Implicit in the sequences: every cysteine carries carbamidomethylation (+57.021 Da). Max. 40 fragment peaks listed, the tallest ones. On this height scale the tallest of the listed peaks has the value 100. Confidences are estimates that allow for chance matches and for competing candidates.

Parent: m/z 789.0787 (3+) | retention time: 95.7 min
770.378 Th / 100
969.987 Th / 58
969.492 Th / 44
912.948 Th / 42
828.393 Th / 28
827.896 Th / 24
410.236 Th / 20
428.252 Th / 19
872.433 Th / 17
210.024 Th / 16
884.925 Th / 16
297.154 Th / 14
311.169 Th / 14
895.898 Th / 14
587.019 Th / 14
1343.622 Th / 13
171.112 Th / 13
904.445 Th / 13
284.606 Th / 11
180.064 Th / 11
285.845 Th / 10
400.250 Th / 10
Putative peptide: LGASVIGIDPVDENIKTAQCHK
Estimated confidence: probable, 90%
Formula: C101H169N29O34S; Calculated monoisotopic mass: 2364.2107 Da; Share of listed intensity explained: 78%; Cleavages seen: 7 of 21; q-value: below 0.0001; Protein's organism: Homo sapiens; Neutral mass: 2364.214 Da
Fragment ions: 770.38 -> y13^2; 969.99 -> y17^2 13C; 969.49 -> y17^2; 912.95 -> y16^2; 828.39 -> y14^2 13C; 827.90 -> y14^2; 410.24 -> b5-H2O; 428.25 -> b5; 872.43 -> y7; 311.17 -> b4-H2O; 1343.62 -> y11; 171.11 -> b2; 904.45 -> y16-NH3^2

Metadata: Organisms in this study: Homo sapiens and Mus musculus. Digestion enzyme: trypsin. Recorded on Q Exactive.